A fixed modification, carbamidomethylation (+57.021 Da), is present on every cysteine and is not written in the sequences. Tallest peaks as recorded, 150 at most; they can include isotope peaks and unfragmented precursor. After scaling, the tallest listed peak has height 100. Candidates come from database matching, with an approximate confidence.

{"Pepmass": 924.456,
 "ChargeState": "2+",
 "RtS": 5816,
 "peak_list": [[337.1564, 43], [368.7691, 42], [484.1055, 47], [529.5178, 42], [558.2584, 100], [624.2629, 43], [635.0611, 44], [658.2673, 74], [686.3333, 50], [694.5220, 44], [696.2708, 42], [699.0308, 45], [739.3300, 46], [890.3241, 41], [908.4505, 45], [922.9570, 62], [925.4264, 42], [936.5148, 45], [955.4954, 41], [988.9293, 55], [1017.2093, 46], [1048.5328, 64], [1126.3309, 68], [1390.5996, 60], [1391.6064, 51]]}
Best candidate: TDNQVKNYWNTHLSK, 60%
Observed mass: 1846.897 Da
Peak assignments: b5 = 558.2584, b6 = 686.3333, y8 = 1048.5328

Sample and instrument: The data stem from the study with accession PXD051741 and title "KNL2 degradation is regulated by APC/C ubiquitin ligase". Sample organism: Arabidopsis thaliana. Experimental condition: extract: IgG bead affinity purification, in-gel tryptic digest. Enzyme used for proteolysis: trypsin. Instrument = maXis.